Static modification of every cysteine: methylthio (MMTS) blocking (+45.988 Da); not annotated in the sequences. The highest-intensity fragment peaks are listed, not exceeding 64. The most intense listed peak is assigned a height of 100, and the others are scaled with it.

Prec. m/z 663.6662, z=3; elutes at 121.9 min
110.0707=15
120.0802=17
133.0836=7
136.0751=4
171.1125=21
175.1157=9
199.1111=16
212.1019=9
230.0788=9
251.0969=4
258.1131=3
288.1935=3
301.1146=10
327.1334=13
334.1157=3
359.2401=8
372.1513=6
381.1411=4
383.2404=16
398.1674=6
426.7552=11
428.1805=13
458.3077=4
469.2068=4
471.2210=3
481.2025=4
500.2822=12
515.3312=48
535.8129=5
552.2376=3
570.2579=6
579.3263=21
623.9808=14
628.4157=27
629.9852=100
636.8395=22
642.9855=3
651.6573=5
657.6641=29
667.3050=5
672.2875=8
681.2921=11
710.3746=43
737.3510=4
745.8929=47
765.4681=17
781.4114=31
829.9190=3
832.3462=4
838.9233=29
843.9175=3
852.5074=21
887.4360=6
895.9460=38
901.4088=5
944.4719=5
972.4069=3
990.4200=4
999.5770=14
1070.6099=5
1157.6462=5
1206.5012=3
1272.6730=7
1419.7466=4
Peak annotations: 359.2401 is y3, 458.3077 is y4, 515.3312 is y5, 628.4157 is y6, 765.4681 is y7, 383.2404 is y7++, 852.5074 is y8, 426.7552 is y8++, 999.5770 is y9, 1070.6099 is y10, 535.8129 is y10++, 1157.6462 is y11, 579.3263 is y11++, 1272.6730 is y12, 636.8395 is y12++, 1419.7466 is y13, 710.3746 is y13++, 745.8929 is y14++, 781.4114 is y15++, 838.9233 is y16++, 895.9460 is y17++, 944.4719 is y18++, 629.9852 is y18+++, 199.1111 is b2, 428.1805 is b4, 570.2579 is b6, 832.3462 is b8, 990.4200 is b10, 681.2921 is b13++, 829.9190 is y16-H2O++, 887.4360 is y17-NH3++, 481.2025 is b5-H2O, 552.2376 is b6-H2O, 972.4069 is b10-H2O, 1206.5012 is b12-H2O, 672.2875 is b13-H2O++, 171.1125 is a2, 657.6641 is precursor-H2O+++, 212.1019 is int(PN), 230.0788 is int(ND), 301.1146 is int(NDA), 327.1334 is int(PND), 372.1513 is int(NDAA), 398.1674 is int(PNDA), 469.2068 is int(PNDAA), 110.0707 is imm(H), 120.0802 is imm(F)
Assignment: TPNDAAFDSAFSHIGVALR
Conf.: 0.99
Mods: none | Elemental formula: C88H133N25O28 | Calculated mass: 1987.9752 Da | Mass error: +0.8 ppm | Intensity explained: 89% | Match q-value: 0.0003 | Species: Heligmosomoides polygyrus | Residues whose order the peaks leave open: A17-R19

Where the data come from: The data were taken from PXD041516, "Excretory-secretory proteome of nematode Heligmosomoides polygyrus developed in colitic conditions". Organism of origin: Heligmosomoides polygyrus bakeri. Sample conditions: material: excretory-secretory products; time: L4 stage (6 days post infection). Protease used: trypsin. Spectra from LTQ Orbitrap Elite.